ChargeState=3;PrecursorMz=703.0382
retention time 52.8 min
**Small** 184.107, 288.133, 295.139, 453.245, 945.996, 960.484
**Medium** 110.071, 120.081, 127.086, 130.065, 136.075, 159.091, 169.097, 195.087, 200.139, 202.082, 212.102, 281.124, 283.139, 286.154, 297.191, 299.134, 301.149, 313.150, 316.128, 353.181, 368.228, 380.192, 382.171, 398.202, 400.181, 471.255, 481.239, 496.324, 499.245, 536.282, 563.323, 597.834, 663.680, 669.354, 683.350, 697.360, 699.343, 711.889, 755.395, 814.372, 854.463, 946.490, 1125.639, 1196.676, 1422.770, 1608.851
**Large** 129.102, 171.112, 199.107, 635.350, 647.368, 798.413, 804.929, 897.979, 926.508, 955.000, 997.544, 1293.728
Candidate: TPNSVWEPAKAKYVFRDV
Certainty: very strong
Modified residues: none | Formula: C98H147N25O27 | Monoisotopic mass: 2106.0898 Da | Mass error: +1.4 ppm | Backbone bonds with an ion: 14 of 17 | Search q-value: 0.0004 | Protein: Complement C1s subcomponent (C1S, P09871) | Organism: Homo sapiens | Observed mass: 2106.093 Da
Ion assignments:
536.282 y4
635.350 y5
798.413 y6
926.508 y7
997.544 y8
1125.639 y9
563.323 y9 2+
1196.676 y10
1293.728 y11
647.368 y11 2+
1422.770 y12
711.889 y12 2+
1608.851 y13
804.929 y13 2+
854.463 y14 2+
897.979 y15 2+
955.000 y16 2+
669.354 y17 3+
199.107 b2
313.150 b3
400.181 b4
499.245 b5
814.372 b7
945.996 y16-H2O 2+
946.490 y16-NH3 2+
295.139 b3-H2O
382.171 b4-H2O
481.239 b5-H2O
171.112 a2
471.255 a5
697.360 prec-NH3 3+
169.097 int. PA
184.107 int. PN-CO
200.139 int. AK
202.082 int. NS
212.102 int. PN
281.124 int. PNS-H2O
283.139 int. NSV-H2O
286.154 int. VW
288.133 int. WE-CO
297.191 int. PAK
299.134 int. PNS
301.149 int. NSV
316.128 int. WE
368.228 int. PAKA
398.202 int. PNSV
496.324 int. PAKAK
120.081 immonium F
136.075 immonium Y
159.091 immonium W

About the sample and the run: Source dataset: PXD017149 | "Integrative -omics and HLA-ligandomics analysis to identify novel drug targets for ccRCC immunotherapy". Source species: Homo sapiens. HLA ligandomics of clear cell renal cell carcinoma tumors, paired non-tumor kidney tissue and benign tissues was used to find tumor-exclusive HLA-presented peptides. These were intersected with ccRCC-enriched pathway genes from transcriptomics to propose immunotherapy targets. The sample: material: tumor tissue; clinical group: clear cell renal cell carcinoma; extract: HLA class II peptides (Tü39 and L243 immunoprecipitation). Peptides analyzed as is, no protease digest. The mass spectrometer used was LTQ Orbitrap, with HCD as the fragmentation method.